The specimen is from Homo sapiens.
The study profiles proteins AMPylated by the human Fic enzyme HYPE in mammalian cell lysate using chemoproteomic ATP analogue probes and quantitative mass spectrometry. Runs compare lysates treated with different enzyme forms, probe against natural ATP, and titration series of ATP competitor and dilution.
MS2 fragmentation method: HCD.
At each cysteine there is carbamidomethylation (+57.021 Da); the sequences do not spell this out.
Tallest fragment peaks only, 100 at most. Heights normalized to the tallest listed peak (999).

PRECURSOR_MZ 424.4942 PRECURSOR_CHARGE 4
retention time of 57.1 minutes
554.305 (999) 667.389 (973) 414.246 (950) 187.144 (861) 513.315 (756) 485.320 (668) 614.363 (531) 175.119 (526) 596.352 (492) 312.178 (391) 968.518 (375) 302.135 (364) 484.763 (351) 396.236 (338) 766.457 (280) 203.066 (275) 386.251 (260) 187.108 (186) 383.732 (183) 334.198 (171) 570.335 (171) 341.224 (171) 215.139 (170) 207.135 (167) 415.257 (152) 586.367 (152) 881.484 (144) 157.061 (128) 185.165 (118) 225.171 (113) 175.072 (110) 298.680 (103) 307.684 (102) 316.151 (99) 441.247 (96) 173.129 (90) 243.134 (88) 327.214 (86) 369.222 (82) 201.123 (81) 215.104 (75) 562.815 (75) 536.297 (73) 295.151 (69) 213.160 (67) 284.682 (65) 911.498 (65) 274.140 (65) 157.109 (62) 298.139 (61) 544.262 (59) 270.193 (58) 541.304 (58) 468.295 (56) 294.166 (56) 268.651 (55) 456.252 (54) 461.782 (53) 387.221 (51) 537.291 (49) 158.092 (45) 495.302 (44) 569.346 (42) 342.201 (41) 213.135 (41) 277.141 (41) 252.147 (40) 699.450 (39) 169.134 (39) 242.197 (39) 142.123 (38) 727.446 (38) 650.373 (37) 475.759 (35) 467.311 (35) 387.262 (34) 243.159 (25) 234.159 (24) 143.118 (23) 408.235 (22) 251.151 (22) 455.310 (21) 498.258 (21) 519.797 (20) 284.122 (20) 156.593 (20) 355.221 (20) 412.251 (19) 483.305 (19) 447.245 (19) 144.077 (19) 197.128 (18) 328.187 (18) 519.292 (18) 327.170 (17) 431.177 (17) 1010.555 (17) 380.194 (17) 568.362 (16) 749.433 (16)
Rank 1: RIGSVTISDVLEIHR
Assignment confidence: 0.99
Formula: C73H127N23O23
Mass error: +0.1 ppm
Matched intensity: 87%
Bond coverage: 13 of 14
Source protein: Protein adenylyltransferase FICD (FICD, Q9BVA6)
Residues: 281-295
Residues the ladder does not order: R1-I2
Fragment annotation: {"156.59": "y(2)^2", "157.11": "y(1)-H2O", "158.09": "y(1)-NH3", "173.13": "int(VT-CO)", "175.07": "int(SD-CO)", "175.12": "y(1)", "185.17": "int(VL-CO)", "187.11": "int(SV)", "187.14": "int(TI-CO)", "197.13": "int(TI-H2O)", "201.12": "int(VT)", "203.07": "int(SD)", "213.14": "y(3)^2", "213.16": "int(VL)", "215.10": "int(DV)", "215.14": "int(TI)", "242.20": "a(2)", "243.13": "int(LE)", "251.15": "int(IH)", "268.65": "y(4)-H2O^2", "270.19": "b(2)", "284.12": "int(SDV-H2O)", "294.17": "y(2)-H2O", "295.15": "y(2)-NH3", "298.14": "int(ISD-H2O)", "298.68": "b(6)-H2O^2", "302.14": "int(SDV)", "307.68": "b(6)^2", "312.18": "y(2)", "316.15": "int(ISD)", "327.21": "b(3)", "328.19": "int(DVL)", "334.20": "y(5)^2", "342.20": "int(VLE)", "355.22": "b(7)-H2O^2", "380.19": "int(EIH)", "383.73": "y(6)^2", "386.25": "a(4)", "396.24": "b(4)-H2O", "408.24": "y(3)-NH3", "414.25": "b(4)", "441.25": "y(7)^2", "456.25": "b(9)-H2O^2", "475.76": "y(8)-H2O^2", "484.76": "y(8)^2", "485.32": "a(5)", "495.30": "b(5)-H2O", "513.32": "b(5)", "536.30": "y(4)-H2O", "541.30": "y(9)^2", "554.31": "y(4)", "562.82": "b(11)-NH3^2", "586.37": "a(6)", "596.35": "b(6)-H2O", "614.36": "b(6)", "667.39": "y(5)", "699.45": "a(7)", "727.45": "b(7)", "749.43": "y(6)-NH3", "766.46": "y(6)", "881.48": "y(7)", "911.50": "b(9)-H2O", "968.52": "y(8)", "1010.56": "b(10)-H2O"}